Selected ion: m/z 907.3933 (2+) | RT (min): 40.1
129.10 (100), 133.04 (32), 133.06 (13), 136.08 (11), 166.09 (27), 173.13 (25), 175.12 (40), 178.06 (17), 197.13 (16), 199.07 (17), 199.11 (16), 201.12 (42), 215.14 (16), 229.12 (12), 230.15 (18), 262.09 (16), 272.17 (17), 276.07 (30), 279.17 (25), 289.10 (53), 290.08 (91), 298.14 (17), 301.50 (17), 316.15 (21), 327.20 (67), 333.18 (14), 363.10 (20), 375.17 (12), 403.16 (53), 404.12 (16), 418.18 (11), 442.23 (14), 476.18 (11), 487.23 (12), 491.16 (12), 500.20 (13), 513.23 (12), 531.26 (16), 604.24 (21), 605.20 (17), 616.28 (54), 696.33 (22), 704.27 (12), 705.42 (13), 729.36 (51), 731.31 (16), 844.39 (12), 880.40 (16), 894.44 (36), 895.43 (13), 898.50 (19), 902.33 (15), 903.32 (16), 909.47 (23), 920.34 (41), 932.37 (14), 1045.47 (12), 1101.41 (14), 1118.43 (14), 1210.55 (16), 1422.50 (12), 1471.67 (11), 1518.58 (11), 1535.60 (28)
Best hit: LSDC[+57.0215]QSNDPTKC[+57.0215]EIF (firm, 99%)
Mods: carbamidomethylation on C4 and carbamidomethylation on C12; Chemical formula: C74H116N20O29S2; Precursor error: +3.4 ppm; Explained intensity: 50%; Bonds covered: 8 of 14; Order taken from the database: L1-S2, S6-D8, P9-T10, K11-E13
Fragment assignments: 133.04 = immonium C(cam); 166.09 = y(1); 173.13 = a(2); 201.12 = b(2); 279.17 = y(2); 298.14 = b(3)-H2O; 316.15 = b(3); 327.20 = int PTK; 363.10 = int SDC[+57.0215]; 403.16 = int C[+57.0215]EI; 404.12 = int DC[+57.0215]Q; 442.23 = int DPTK; 476.18 = b(4); 487.23 = int PTKC[+57.0215]; 491.16 = int SDC[+57.0215]Q; 531.26 = int KC[+57.0215]EI; 604.24 = b(5); 616.28 = int PTKC[+57.0215]E; 696.33 = y(5); 729.36 = int PTKC[+57.0215]EI; 894.44 = y(7); 902.33 = b(8)-H2O; 903.32 = b(8)-NH3; 920.34 = b(8); 1101.41 = b(10)-NH3; 1118.43 = b(10); 1210.55 = y(10); 1518.58 = b(13)-NH3; 1535.60 = b(13)

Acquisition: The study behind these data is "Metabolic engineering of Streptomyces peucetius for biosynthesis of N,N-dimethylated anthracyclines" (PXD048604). organism=Streptomyces peucetius subsp. caesius. Cleaved with trypsin. Tandem mass spectra were obtained on Q Exactive HF by means of HCD fragmentation.